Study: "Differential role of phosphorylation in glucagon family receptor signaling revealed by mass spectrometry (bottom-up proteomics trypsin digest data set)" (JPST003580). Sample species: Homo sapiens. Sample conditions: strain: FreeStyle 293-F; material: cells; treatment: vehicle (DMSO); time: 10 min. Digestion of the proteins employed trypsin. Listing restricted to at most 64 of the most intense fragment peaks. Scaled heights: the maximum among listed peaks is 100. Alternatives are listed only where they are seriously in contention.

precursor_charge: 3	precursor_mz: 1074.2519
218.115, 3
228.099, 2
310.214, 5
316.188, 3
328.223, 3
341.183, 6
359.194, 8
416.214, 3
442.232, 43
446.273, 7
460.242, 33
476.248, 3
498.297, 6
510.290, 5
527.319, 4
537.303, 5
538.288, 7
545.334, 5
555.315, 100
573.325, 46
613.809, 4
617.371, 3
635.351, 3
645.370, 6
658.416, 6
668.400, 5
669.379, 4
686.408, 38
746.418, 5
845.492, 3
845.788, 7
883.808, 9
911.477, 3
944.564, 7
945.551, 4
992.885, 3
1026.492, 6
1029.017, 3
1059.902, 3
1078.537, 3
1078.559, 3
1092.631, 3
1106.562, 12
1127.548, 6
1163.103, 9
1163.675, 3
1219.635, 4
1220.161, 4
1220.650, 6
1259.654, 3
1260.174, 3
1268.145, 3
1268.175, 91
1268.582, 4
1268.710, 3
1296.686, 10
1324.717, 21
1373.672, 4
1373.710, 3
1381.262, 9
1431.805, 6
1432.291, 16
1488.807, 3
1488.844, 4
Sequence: [+57.0215]-STLTLIPLLGVHEVVFAFVTDEHAQGTLR
P(correct): 75%
Measured neutral mass: 3219.734 Da
Annotation:
a2: 218.115
b2-H2O: 228.099
internal LTL-H2O: 310.214
internal TLT: 316.188
internal LTL: 328.223
b3-H2O: 341.183
b3: 359.194
b4-H2O: 442.232
y4: 446.273
b4: 460.242
b5-H2O: 555.315
b5: 573.325
y11++: 613.809
y6: 645.370
a6: 658.416
b6-H2O: 668.400
b6: 686.408
y8: 911.477
y9: 1026.492
y20++: 1106.562
y10: 1127.548
y21++: 1163.103
y22++: 1219.635
b22++: 1220.161
y23-NH3++: 1259.654
y23++: 1268.175
y24++: 1324.717
y12: 1373.672
y25++: 1381.262
b13: 1431.805